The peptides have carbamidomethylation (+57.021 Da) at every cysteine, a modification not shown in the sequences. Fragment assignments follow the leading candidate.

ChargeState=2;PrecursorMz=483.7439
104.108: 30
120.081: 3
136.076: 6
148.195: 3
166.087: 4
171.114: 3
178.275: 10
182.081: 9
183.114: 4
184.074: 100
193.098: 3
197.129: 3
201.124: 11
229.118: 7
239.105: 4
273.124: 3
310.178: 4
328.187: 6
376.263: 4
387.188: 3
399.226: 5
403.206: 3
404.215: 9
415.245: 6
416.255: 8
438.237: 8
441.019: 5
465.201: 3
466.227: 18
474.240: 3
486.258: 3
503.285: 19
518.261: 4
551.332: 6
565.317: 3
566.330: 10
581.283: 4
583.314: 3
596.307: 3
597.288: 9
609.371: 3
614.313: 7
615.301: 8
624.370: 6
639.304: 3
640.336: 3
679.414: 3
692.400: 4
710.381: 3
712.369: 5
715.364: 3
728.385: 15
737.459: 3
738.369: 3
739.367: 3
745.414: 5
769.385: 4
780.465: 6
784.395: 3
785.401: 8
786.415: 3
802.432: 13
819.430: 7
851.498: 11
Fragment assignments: 182.081 -> y1, 239.105 -> y2, 639.304 -> y6, 738.369 -> y7, 229.118 -> b2, 328.187 -> b3, 399.226 -> b4, 486.258 -> b5, 615.301 -> b6, 728.385 -> b7, 785.401 -> b8, 416.255 -> c4, 503.285 -> c5, 745.414 -> c7, 802.432 -> c8, 819.430 -> y8-H2O, 310.178 -> b3-H2O, 597.288 -> b6-H2O, 710.381 -> b7-H2O, 415.245 -> c4-H, 201.124 -> a2, 136.076 -> Y immonium
Best hit: EVVASELGY
P(correct): 0.99
Modified residues: none
Molecular formula: C43H67N9O16
Theoretical neutral mass: 965.4706 Da
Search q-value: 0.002
Source protein: Uroporphyrinogen decarboxylase (UROD, P06132)
Order taken from the database: E1-V2
Looks chimeric with: EVASNITSF/2 at m/z 484.24, with 166.087 -> y1, 387.188 -> b4, 614.313 -> b6, 715.364 -> b7, 739.367 -> y7

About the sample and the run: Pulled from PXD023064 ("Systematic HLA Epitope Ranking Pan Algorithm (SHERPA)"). Organism(s): Homo sapiens. A protease was not used on the sample before the peptides were measured. MS/MS on Orbitrap Fusion Lumos, fragmentation by EThcD.